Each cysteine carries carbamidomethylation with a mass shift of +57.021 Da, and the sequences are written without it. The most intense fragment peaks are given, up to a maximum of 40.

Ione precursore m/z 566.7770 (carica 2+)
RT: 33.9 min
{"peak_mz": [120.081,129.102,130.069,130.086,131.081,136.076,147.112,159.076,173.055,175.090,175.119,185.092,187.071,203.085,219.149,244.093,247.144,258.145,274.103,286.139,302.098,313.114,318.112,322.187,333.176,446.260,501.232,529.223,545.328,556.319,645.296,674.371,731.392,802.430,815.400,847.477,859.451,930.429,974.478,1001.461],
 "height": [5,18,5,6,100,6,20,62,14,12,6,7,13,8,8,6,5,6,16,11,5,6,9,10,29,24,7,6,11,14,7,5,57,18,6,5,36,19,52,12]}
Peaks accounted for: 129.102 (y1-H2O) | 130.086 (y1-NH3) | 131.081 (a2) | 147.112 (y1) | 159.076 (b2) | 173.055 (int(DG)) | 187.071 (int(AD)) | 244.093 (int(ADG)) | 258.145 (y2-H2O) | 274.103 (b3) | 286.139 (int(GEV)) | 313.114 (b4-H2O) | 333.176 (y3) | 446.260 (y4) | 545.328 (y5) | 674.371 (y6) | 731.392 (y7) | 802.430 (y8) | 859.451 (y9) | 974.478 (y10)
Call: SADGAGEVIGEK
Assignment confidence: 0.99
Monoisotopic mass: 1131.5408 Da
Mass error: -1.2 ppm
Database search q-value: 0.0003
Observed mass: 1131.539 Da
Order not shown by the fragments: S1-A2, G10-E11

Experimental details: Sample details: organism: Brassica napus; material: rapeseed protein isolate; extract: alkaline extraction, acid precipitation, soluble at pH 7.2, ultrafiltration 3 kDa. The enzyme used for digestion was trypsin. Which instrument and fragmentation? Orbitrap Exploris 480 and HCD.